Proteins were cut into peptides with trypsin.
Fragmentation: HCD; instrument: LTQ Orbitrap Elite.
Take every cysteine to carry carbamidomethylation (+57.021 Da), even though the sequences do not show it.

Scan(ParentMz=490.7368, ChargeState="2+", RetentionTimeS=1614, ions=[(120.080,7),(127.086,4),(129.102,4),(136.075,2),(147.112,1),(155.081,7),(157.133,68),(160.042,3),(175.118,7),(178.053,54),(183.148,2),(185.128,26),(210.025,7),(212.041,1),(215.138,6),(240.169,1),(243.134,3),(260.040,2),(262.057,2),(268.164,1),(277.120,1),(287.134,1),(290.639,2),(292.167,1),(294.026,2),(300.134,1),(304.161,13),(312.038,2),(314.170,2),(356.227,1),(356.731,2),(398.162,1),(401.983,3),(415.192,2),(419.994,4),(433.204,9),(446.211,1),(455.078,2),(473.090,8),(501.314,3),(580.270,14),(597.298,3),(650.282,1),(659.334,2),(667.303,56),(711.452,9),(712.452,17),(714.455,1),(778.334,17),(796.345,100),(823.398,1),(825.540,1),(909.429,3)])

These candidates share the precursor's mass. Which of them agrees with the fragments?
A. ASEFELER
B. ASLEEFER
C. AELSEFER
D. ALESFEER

It is D, ALESFEER. Ion types: b and y; matched: 3 for A, 5 for B, 7 for C and 10 for D.

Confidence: very strong
Interpreted peaks:
175.118: y1
304.161: y2
433.204: y3
580.270: y4
290.639: y4(2+)
667.303: y5
796.345: y6
909.429: y7
185.128: b2
314.170: b3
287.134: y2-17
415.192: y3-18
650.282: y5-17
778.334: y6-18
446.211: y7-18(2+)
157.133: a2
215.138: int LE-28
243.134: int LE
277.120: int FE
120.080: F immonium